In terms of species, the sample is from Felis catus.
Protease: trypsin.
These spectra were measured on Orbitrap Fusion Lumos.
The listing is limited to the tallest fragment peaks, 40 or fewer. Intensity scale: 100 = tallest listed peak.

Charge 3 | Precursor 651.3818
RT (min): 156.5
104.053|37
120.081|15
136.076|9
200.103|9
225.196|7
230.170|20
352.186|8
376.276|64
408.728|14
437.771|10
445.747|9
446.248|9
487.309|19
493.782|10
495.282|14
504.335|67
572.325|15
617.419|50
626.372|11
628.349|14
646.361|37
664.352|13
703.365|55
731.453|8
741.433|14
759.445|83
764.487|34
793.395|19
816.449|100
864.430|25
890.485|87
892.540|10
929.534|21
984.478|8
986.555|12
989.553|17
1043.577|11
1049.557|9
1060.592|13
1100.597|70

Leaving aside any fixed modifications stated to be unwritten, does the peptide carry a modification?
Yes - a TMT 6/10/11-plex tag on the N-terminus and a TMT 6/10/11-plex tag on K13.

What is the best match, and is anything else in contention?
[TMT6plex]-DITSIMVAQFLQK[TMT6plex] (0.99)

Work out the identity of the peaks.
* 376.276 = y(1)
* 504.335 = y(2)
* 617.419 = y(3)
* 764.487 = y(4)
* 892.540 = y(5)
* 646.361 = b(4)
* 759.445 = b(5)
* 890.485 = b(6)
* 989.553 = b(7)
* 1060.592 = b(8)
* 487.309 = y(2)-NH3
* 628.349 = b(4)-H2O
* 741.433 = b(5)-H2O
* 731.453 = a(5)
* 200.103 = internal-AQ
* 104.053 = immonium M
* 120.081 = immonium F
* 230.170 = tag ion

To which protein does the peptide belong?
Albumin domain-containing protein (LOC101095098, A0ABI7XF01), residues 45 to 57.

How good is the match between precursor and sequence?
m/z calculated: 651.3812. Resulting error: +0.9 ppm.

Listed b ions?
b4, b5, b6, b7 and b8.

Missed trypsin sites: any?
None present.